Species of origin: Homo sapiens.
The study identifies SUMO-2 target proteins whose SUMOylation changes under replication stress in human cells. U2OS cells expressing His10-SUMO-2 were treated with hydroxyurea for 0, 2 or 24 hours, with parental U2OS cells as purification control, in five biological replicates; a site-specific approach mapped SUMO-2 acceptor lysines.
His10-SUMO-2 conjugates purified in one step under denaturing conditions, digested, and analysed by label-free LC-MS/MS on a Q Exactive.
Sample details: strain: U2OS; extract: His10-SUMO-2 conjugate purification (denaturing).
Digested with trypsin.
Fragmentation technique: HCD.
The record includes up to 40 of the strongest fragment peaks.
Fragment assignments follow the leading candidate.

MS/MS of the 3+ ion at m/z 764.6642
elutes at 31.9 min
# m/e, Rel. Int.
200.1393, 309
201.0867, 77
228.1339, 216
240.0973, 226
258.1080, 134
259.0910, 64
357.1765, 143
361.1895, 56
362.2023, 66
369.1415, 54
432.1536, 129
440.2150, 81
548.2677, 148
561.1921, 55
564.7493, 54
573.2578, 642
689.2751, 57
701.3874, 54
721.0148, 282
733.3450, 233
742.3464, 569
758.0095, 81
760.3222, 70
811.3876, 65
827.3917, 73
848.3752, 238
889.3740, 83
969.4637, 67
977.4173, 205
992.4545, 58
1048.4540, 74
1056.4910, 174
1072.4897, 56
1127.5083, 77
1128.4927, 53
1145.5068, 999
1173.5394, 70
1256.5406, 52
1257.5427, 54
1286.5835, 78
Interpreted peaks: [(1145.5068, "y11"), (573.2578, "y11(2+)"), (848.3752, "y8"), (733.3450, "y7"), (240.0973, "b2-H2O"), (977.4173, "y9"), (548.2677, "y5"), (258.1080, "b2"), (432.1536, "int. C[Carbamidomethyl]AAE"), (889.3740, "b8"), (440.2150, "b4-H2O"), (201.0867, "int. AE"), (1048.4540, "y10"), (760.3222, "b7"), (362.2023, "y3"), (259.0910, "int. EE"), (564.7493, "y11-NH3(2+)"), (1257.5427, "y12-NH3 isotope"), (1256.5406, "y12-NH3")]
Proposed sequence: EQSIC[Carbamidomethyl]AAEEQPAEDGQGETNK with an M+1 precursor [high, 90%]
Mods: carbamidomethylation on C5
Monoisotopic mass: 2289.9655 Da
From protein: Translocation protein SEC63 homolog (SEC63, Q9UGP8)
Location: 486-506
Taxon: Homo sapiens
Measured neutral mass: 2290.971 Da (M+1 peak)